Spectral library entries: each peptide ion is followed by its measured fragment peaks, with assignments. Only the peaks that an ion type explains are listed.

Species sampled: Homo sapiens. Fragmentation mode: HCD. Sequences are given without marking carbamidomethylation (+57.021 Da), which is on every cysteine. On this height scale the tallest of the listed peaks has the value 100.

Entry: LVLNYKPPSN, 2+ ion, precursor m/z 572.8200
133.0607	4	y1
136.0753	3	imm(Y)
185.1648	61	a2
200.1389	4	int(LN-CO)
213.1597	38	b2
228.1341	15	int(LN)
278.1140	2	int(NY)
292.1649	5	int(YK)
317.1465	5	y3
323.2075	2	int(KPP)
391.1978	5	int(LNY)
396.1876	2	y4-H2O
397.1716	12	y4-NH3
414.1979	100	y4
542.2931	18	y5
705.3566	18	y6
802.3667	4	y7-NH3
819.3997	20	y7
915.4482	5	y8-NH3
932.4825	21	y8
Match probability: 99%

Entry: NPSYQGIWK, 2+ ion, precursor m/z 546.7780
129.1025	93	y1-H2O
130.0862	60	y1-NH3
136.0759	37	imm(Y)
147.1129	54	y1
184.1087	17	a2
185.0921	35	int(PS)
195.0767	33	b2-NH3
212.1035	44	b2
333.1924	100	y2
489.7570	12	y8++
503.3024	85	y4
537.7734	15	prec-H2O++
631.3582	39	y5
794.4281	72	y6
881.4578	50	y7
Match probability: 99%

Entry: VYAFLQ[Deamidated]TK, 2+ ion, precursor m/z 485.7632
120.0806	9	imm(F)
129.1018	9	y1-H2O
130.0858	4	y1-NH3
136.0751	100	imm(Y)
147.1120	5	y1
191.1171	6	int(AF-CO)
207.1118	4	int(YA-CO)
215.1380	2	int(LQ[Deamidated]-CO)
219.1120	10	int(AF)
230.1484	5	y2-H2O
233.1644	4	int(FL-CO)
235.1055	3	int(YA)
235.1429	82	a2
243.1325	6	int(LQ[Deamidated])
248.1593	24	y2
261.1585	3	int(FL)
263.1377	20	b2
332.1948	7	int(AFL)
334.1738	3	b3
344.1812	3	int(LQ[Deamidated]T)
359.1902	17	y3-H2O
377.2006	5	y3
382.1726	3	int(YAF)
461.2361	4	int(AFLQ[Deamidated])
490.2856	10	y4
637.3536	14	y5
690.3848	4	y6-H2O
708.3901	48	y6
871.4540	9	y7
Match probability: 99%